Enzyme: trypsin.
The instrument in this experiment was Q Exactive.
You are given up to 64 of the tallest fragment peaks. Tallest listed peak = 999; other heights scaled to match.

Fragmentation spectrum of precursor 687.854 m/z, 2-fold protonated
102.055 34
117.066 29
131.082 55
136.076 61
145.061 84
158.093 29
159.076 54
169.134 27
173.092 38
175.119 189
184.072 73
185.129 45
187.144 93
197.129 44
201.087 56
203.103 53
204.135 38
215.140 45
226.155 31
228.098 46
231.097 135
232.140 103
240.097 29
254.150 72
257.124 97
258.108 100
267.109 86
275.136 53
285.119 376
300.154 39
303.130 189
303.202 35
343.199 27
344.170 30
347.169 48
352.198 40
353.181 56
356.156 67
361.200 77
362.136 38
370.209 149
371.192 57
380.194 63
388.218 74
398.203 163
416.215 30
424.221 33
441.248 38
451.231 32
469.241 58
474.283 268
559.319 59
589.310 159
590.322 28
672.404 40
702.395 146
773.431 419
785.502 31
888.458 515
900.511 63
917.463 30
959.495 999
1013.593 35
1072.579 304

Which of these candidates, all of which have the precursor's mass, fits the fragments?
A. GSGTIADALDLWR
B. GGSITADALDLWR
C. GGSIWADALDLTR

A, sequence GSGTIADALDLWR. Matched fragment ions of the b and y series: 12 for A, 9 for B and 1 for C.

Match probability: 0.99
Annotation:
a2: 117.066
GT-CO internal: 131.082
b2: 145.061
y1-NH3: 158.093
GT internal: 159.076
y1: 175.119
b3-H2O: 184.072
IA internal: 185.129
TI-CO internal: 187.144
TI-H2O internal: 197.129
TI internal: 215.140
ADA internal: 258.108
a4: 275.136
b4-H2O: 285.119
IAD internal: 300.154
b4: 303.130
GTIA internal: 343.199
y2-NH3: 344.170
y2: 361.200
IADA internal: 371.192
a5: 388.218
b5-H2O: 398.203
b5: 416.215
b6-H2O: 469.241
y3: 474.283
y4: 589.310
y5: 702.395
y6: 773.431
y7: 888.458
y8: 959.495
y9: 1072.579
Likely interfering peptide: TEMLDLIVIDGR (2+), giving b2 231.097, y2 232.140, y3 347.169, b3 362.136, y5 559.319, y6 672.404, y8 900.511, y9 1013.593